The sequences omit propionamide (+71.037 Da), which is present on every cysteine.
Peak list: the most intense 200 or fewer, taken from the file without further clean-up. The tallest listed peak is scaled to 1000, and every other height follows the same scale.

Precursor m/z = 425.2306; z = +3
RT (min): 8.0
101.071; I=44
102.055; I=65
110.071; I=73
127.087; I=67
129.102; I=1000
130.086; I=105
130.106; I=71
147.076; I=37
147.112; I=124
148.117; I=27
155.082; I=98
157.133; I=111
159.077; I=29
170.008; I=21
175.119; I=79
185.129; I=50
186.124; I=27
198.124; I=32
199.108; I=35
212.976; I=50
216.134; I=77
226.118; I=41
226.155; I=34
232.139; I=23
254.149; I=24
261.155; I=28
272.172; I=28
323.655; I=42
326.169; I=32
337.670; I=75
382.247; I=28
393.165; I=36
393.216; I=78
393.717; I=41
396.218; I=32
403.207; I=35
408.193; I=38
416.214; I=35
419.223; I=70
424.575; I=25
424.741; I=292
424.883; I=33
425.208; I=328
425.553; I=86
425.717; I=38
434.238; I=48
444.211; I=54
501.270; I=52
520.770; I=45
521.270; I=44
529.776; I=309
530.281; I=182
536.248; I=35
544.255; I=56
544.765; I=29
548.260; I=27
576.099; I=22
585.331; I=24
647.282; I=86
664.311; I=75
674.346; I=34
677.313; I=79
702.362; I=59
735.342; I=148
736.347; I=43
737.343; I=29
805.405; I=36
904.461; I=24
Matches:
  SKGPVKEEGTNK 0.99
Modified residues: none | Formula: C53H92N16O20 | Calculated mass: 1272.6674 Da | Precursor mass error: +2.0 ppm | Share of listed intensity explained: 49% | Bonds covered: 10 of 11 | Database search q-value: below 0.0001 | Organism: Bos taurus | Measured neutral mass: 1272.670 Da | Order taken from the database: G9-T10
Interpreted peaks:
| m/z | ion |
|---|---|
| 129.102 | y1-18 |
| 529.776 | y10(2+) |
| 530.281 | y10(2+)+i |
| 147.112 | y1 |
| 130.086 | y1-17 |
| 677.313 | y6 |
| 216.134 | b2 |
| 130.106 | y1-18+i |
| 419.223 | y4 |
| 102.055 | imm. E |
| 444.211 | int KEEG |
| 501.270 | y9(2+) |
| 520.770 | y10-18(2+) |
| 521.270 | y10-18(2+)+i |
| 805.405 | y7 |
| 403.207 | y7(2+) |
| 199.108 | b2-17 |
| 198.124 | b2-18 |
| 396.218 | y11(3+) |
| 382.247 | int KGPV |
| 261.155 | y2 |
| 548.260 | y5 |
| 148.117 | y1+i |
| 904.461 | y8 |
| 254.149 | int GPV |

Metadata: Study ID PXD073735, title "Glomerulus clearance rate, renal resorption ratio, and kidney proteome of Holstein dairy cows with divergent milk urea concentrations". Origin (species): Bos taurus. Sample conditions: strain: German Holstein; material: kidney cortex and medulla; medium: total mixed ration, 15% crude protein. The protein sample was treated with trypsin for digestion. Spectrometer: Q Exactive HF.